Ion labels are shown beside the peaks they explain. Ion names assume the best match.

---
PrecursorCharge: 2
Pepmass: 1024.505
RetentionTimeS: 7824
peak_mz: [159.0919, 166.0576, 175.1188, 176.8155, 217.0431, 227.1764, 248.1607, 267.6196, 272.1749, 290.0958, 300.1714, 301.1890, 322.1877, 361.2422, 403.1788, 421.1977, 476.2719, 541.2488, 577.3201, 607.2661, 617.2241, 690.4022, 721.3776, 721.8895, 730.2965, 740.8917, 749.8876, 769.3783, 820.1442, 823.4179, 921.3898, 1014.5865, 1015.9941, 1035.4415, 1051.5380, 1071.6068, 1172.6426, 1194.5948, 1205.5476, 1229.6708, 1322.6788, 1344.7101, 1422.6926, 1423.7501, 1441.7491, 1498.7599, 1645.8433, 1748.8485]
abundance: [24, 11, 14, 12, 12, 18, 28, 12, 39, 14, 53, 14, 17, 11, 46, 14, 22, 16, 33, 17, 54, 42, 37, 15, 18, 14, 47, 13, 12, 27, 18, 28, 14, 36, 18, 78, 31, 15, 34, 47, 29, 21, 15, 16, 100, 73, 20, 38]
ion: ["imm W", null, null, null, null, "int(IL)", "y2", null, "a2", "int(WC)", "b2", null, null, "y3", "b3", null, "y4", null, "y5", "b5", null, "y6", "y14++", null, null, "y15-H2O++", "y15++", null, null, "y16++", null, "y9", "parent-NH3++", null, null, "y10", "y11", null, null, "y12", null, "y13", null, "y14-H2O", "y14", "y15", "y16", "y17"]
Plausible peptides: {"IWCFGPDGTGPNILTDITK": "confident, 99%"}
PTMs: none
Molecular formula: C93H142N22O28S
Explained intensity: 70%
Backbone bonds with an ion: 14 of 18
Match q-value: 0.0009
Measured neutral mass: 2046.995 Da

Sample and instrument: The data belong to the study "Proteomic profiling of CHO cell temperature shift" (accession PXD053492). Source organism: Cricetulus griseus. Peptides were generated by digestion with trypsin. Fragmentation by HCD; spectra measured on Orbitrap Eclipse.